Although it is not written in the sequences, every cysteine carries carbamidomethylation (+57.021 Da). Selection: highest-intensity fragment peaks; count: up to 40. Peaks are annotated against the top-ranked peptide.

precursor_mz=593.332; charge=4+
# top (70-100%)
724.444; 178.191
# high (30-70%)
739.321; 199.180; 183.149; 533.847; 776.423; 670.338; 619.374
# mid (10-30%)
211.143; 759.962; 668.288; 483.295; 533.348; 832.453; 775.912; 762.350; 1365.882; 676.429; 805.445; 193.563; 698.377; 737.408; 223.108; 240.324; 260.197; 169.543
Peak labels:
533.348: y9^2+
619.374: y11^2+ +GD
724.444: y13^2+ +PL
483.295: y13^3+
759.962: y14^2+ +A
668.288: b6
739.321: b7 +A
533.847: y9^2+ M+1
Proposed peptides:
- HCAADLALAPLGDAQLVLLRPR: 0.90
PTMs: only the fixed ones
Elemental formula: C104H176N32O29S
Explained intensity: 39%
Source protein: Peptidyl-tRNA hydrolase (PTRH1, Q86Y79)
Observed mass: 2369.299 Da
Residues the ladder does not order: H1-L6, P10-L11, G12-D13, A14-R22

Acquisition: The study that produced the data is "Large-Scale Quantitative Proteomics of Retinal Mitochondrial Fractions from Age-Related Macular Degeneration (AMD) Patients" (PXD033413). Sample from Homo sapiens. Recorded for this sample: material: retinal pigment epithelium, organelle-enriched fraction; clinical group: early AMD (Minnesota Grading System stage 2). The sample was digested using trypsin. Instrument of acquisition: Orbitrap Fusion Lumos.